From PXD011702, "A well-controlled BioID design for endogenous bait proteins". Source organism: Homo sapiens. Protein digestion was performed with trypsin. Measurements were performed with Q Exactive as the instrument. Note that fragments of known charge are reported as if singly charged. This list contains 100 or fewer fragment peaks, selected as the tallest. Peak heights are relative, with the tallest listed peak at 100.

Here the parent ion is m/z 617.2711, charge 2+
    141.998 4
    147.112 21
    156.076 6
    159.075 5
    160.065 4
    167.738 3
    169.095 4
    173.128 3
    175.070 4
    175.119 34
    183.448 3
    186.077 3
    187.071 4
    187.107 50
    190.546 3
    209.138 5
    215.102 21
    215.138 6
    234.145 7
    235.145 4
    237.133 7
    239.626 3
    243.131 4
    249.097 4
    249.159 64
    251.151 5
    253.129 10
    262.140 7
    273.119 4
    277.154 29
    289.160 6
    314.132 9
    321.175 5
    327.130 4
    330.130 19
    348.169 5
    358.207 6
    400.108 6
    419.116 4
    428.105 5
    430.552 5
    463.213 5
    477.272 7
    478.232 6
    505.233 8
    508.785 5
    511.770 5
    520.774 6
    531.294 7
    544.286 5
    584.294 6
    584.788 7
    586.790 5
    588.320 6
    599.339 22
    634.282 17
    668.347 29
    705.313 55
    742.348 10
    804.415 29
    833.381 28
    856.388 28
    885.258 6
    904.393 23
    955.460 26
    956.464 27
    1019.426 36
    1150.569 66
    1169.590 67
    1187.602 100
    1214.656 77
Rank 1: DVDAQAEGEGSR
Conf.: firm
Could also be: none found
Modifications: none | Elemental formula: C47H76N16O23 | Calculated mass: 1232.5269 Da | Precursor error: +0.6 ppm | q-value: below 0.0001 | Observed mass: 1232.528 Da
Fragment matches:
| m/z | ion |
|---|---|
| 175.119 | y1 |
| 505.233 | y5 |
| 634.282 | y6 |
| 705.313 | y7 |
| 833.381 | y8 |
| 1019.426 | y10 |
| 215.102 | b2 |
| 330.130 | b3 |
| 187.107 | a2 |